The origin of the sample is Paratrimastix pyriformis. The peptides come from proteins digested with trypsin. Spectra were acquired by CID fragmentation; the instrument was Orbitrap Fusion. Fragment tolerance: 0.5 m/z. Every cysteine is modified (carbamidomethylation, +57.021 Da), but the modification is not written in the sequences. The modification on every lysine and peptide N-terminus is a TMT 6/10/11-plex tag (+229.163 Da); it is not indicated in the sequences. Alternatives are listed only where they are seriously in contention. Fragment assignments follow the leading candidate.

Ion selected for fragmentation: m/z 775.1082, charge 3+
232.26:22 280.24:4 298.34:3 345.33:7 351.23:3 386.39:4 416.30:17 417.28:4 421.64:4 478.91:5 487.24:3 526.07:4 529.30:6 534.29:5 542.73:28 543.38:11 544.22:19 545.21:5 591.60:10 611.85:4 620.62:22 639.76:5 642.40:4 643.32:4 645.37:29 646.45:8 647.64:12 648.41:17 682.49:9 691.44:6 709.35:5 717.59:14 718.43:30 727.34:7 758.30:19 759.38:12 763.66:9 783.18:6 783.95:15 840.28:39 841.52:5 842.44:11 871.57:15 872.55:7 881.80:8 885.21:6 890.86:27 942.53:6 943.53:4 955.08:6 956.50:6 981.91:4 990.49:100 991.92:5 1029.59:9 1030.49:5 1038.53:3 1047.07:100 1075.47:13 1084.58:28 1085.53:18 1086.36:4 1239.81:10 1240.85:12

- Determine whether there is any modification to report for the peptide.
  No, none to report.

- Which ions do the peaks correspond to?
  232.26	y2
345.33	y3
544.22	y5
645.37	y6
871.57	y8
942.53	y9
1029.59	y10
1239.81	y12
620.62	y12++
529.30	b2
643.32	b3
842.44	b5
956.50	b6
1084.58	b7
691.44	b10++
840.28	b13++
890.86	b14++
990.49	b16++
1047.07	b17++
1075.47	b18++
682.49	b10-H2O++
881.80	b14-H2O++
416.30	y4 or b1
545.21	y5 isotope
646.45	y6 isotope
872.55	y8 isotope
943.53	y9 isotope
1030.49	y10 isotope
1085.53	b7 isotope

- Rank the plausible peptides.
  WLNQANQPLSALITQALGR
P(correct): 0.99